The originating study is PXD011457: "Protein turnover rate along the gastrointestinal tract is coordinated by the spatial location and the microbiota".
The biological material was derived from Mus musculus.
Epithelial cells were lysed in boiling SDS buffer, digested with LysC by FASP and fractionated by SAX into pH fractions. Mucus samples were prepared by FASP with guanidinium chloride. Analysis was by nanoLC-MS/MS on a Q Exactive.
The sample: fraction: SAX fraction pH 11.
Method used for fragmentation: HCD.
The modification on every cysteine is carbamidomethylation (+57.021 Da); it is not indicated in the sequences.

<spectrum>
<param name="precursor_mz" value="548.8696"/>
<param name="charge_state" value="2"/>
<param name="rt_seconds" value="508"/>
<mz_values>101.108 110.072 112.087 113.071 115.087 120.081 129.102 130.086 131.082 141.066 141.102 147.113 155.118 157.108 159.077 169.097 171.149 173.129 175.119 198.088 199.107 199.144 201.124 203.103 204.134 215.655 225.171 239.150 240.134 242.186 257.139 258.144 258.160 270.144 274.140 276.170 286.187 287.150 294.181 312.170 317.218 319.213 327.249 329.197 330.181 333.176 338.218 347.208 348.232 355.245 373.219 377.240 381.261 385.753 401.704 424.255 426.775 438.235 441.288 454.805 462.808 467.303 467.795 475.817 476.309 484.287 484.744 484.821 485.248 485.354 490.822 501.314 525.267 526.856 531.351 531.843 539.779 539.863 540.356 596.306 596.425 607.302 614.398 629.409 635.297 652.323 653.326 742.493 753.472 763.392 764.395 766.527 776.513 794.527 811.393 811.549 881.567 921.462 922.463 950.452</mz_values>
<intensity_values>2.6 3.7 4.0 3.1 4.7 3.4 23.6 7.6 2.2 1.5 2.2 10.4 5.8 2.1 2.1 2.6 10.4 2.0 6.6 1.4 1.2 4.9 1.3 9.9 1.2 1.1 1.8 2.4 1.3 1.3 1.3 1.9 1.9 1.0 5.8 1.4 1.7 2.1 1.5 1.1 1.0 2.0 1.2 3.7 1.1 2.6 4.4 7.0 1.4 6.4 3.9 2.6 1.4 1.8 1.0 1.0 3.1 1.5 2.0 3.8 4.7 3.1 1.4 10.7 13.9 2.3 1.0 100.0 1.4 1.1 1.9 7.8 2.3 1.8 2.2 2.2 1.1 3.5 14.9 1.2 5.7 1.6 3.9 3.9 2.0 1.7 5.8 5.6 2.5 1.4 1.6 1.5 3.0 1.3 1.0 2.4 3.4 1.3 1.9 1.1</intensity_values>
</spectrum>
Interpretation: VVRLKPTRK (0.99)
Mass error: +0.5 ppm; Order not fixed by the main ion series: P6-T7
Peak labels: y1 (147.11), y4 (501.31), y5 (629.41), y6 (742.49), b2 (199.14), b3 (355.25), b5 (596.43), b7 (794.53), b8++ (475.82), y1-H2O (129.10), y1-NH3 (130.09), y2-NH3 (286.19), y4-NH3 (484.29), y7-NH3 (881.57), y7-NH3++ (441.29), y8-NH3++ (490.82), b3-NH3 (338.22), b7-H2O (776.51), b8-NH3++ (467.30), a2 (171.15), a3 (327.25), a7 (766.53), precursor-H2O++ (539.86), precursor-NH3++ (540.36), immonium K (101.11), immonium R-NH3 (112.09)